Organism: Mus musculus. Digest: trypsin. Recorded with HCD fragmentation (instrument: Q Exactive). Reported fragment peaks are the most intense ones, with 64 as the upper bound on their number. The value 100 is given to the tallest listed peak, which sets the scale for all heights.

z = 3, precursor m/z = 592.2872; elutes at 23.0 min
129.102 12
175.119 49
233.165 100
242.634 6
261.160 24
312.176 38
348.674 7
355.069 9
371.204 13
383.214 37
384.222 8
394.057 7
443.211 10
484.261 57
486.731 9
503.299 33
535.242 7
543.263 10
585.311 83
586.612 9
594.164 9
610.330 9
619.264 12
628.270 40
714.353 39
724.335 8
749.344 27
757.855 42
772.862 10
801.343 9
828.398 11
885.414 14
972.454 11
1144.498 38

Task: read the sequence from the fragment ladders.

Precursor: m/z 592.2872; charge: 3+; neutral mass: 1773.840 Da.

y ladder from the C-terminus, baseline water + proton = 19.018:
y1 175.119: +156.101 = R
y2 312.176: +137.057 = H
y3 383.214: +71.038 = A
y4 484.261: +101.047 = T
y5 585.311: +101.050 = T
y6 714.353: +129.042 = E
y7 828.398: +114.045 = N
y8 885.414: +57.016 = G
y9 972.454: +87.040 = S
y11 1144.498: +172.044 = a gap consistent with D + G
End of the y ladder to MH+: 630.35 = unidentified residues

From the N-terminus, the b series, with one proton (1.007) as its origin:
b2 261.160: +260.153 = a gap consistent with F + L/I
b(n) 503.299: +242.139 = a gap consistent with E + L/I, or K + N

Joining the ladders at b 503.299 and y 1144.498: 128.06 = Q

Reading, N- to C-terminus: <260.153><242.139>Q<172.044>SGNETTAHR (unresolved stretches are given as masses).

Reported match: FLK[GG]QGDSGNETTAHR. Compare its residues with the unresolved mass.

260.153: FL, 260.152 by calculation
242.139: K[GG], 242.138 by calculation
172.044: GD, 172.048 by calculation
Calculated mass 1773.839 Da; observed 1773.840 Da.

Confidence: 0.99
Annotation:
233.165  a2+
585.311  y5+
484.261  y4+
175.119  y1+
757.855  y13++
628.270  y12-NH3++
714.353  y6+
312.176  y2+
1144.498  y11+
383.214  y3+
503.299  b3+
749.344  y13-NH3++
261.160  b2+
885.414  y8+
371.204  int(K[GG]Q)
828.398  y7+
972.454  y9+
543.263  y14+++
443.211  y8++
486.731  y9++
586.612  prec-NH3+++
535.242  y10-H2O++
348.674  y6-H2O++
242.634  y4++